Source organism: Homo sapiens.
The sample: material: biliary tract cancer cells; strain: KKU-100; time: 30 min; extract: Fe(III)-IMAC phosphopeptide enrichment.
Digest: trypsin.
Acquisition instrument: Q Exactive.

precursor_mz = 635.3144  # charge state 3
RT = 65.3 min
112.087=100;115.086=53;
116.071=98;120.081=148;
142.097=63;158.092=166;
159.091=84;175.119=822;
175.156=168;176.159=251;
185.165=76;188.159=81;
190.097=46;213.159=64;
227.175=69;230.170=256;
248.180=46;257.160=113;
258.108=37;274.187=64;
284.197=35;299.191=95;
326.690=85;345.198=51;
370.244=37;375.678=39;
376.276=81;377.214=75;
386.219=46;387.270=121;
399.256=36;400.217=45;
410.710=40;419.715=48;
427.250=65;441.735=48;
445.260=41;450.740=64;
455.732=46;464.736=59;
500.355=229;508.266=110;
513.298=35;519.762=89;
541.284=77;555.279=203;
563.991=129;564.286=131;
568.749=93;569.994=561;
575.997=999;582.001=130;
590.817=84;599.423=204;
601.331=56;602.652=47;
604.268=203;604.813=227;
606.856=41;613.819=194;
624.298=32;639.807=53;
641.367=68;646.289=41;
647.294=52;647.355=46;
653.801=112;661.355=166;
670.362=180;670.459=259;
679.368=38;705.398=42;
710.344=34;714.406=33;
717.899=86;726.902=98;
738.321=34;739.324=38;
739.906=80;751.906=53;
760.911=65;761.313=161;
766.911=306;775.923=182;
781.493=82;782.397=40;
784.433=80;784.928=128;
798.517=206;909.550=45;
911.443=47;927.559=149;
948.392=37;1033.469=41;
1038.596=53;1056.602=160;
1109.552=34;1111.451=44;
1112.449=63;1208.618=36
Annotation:
175.119 y1 +R
274.187 y2 +V
387.270 y3 +L
500.355 y4 +L
599.423 y5 +V
670.459 y6 +A
798.517 y7 +Q
927.559 y8 +E
1056.602 y9 +E
606.856 y10²⁺ +R
158.092 y1-NH3
257.160 y2-NH3
370.244 y3-NH3
781.493 y7-NH3
909.550 y8-H2O
1038.596 y9-H2O
641.367 y11-H3PO4²⁺
705.398 y12-H3PO4²⁺
427.250 b2-H3PO4
375.678 b4-H3PO4²⁺
568.749 b7-H3PO4²⁺
604.268 b8-H3PO4²⁺
653.801 b9-H3PO4²⁺
710.344 b10-H3PO4²⁺
602.652 p-H3PO4³⁺
284.197 internal-AVL
112.087 immonium R-NH3
230.170 tag ion
Best candidate: (tmt)-S(ph)QS(ph)REEQAVLLVR 99%
Modified residues: a TMT 6/10/11-plex tag on the N-terminus, phosphorylation on S1 and phosphorylation on S3
Molecular formula: C71[13C]4H133N22[15N]O30P2
Theoretical neutral mass: 1902.9168 Da
Mass error: +2.4 ppm
Explained intensity: 34%
Bond coverage: 10 of 12
Protein's organism: Homo sapiens
Order not shown by the fragments: S1-S3